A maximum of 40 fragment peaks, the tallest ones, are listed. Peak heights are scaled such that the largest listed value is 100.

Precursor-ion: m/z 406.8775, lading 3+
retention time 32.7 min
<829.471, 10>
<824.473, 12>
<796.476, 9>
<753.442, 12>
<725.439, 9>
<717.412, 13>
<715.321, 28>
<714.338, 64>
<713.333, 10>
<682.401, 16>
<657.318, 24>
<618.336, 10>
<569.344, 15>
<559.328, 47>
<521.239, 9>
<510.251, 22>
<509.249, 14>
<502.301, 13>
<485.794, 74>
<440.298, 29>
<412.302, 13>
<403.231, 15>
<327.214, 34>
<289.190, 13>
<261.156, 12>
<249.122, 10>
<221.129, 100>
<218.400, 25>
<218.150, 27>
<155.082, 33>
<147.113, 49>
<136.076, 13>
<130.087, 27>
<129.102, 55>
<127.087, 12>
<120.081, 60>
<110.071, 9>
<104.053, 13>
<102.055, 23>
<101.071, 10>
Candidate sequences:
  RVALEEMENK	very high, 99%
Modified residues: none
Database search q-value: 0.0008
Taxon: Mus musculus
Precursor neutral mass: 1217.611 Da
Residues whose order the peaks leave open: R1-A3, M7-E8
Peak identities:
E immonium	102.055
M immonium	104.053
b2-NH3 2+	120.081
y1-H2O	129.102
y1-NH3	130.087
y1	147.113
y2	261.156
b3	327.214
a4	412.302
b4	440.298
y4	521.239
b5	569.344

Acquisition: Sample species: Mus musculus. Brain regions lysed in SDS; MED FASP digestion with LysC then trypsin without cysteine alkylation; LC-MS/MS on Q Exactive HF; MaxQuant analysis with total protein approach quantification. Recorded for this sample: strain: C57BL/10J; extract: SDS lysate, MED FASP LysC and trypsin digest. Digested with trypsin. Fragment spectra were generated by HCD and measured on Q Exactive HF.